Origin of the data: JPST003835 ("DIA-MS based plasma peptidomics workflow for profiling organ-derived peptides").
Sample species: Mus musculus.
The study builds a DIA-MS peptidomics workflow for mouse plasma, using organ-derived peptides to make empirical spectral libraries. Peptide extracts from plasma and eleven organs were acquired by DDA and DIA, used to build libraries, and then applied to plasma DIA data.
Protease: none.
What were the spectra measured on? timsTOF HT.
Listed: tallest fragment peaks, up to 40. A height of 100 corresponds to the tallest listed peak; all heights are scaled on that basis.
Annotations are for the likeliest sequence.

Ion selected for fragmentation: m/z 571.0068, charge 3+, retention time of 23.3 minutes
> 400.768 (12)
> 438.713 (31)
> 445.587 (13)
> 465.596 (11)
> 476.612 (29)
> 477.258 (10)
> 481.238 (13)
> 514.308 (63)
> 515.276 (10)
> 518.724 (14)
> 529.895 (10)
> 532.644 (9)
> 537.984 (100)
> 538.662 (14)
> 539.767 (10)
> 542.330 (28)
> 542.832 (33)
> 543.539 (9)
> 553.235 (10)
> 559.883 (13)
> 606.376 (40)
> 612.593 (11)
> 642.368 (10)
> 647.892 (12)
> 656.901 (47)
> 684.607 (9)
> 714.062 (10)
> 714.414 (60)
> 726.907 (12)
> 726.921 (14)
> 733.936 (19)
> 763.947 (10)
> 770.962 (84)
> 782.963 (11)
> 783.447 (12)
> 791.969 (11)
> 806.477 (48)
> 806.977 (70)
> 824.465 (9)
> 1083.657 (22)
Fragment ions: 400.768 y(7)++, 476.612 y(13)+++, 514.308 y(14)+++, 537.984 y(15)+++, 542.330 y(10)++, 542.832 y(10)++ iso1, 606.376 y(11)++, 647.892 y(12)-H2O++, 656.901 y(12)++, 714.414 y(13)++, 770.962 y(14)++, 782.963 b(15)++, 806.477 y(15)++, 806.977 y(15)++ iso1, 1083.657 y(10)+
Likeliest peptide: VALDTKGPEIRTGLIK
Confidence: 99%
Precursor error: -3.2 ppm
Explained intensity: 68%
Backbone bonds with an ion: 8 of 15
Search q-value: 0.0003
Protein: Pyruvate kinase PKM (Pkm, P52480)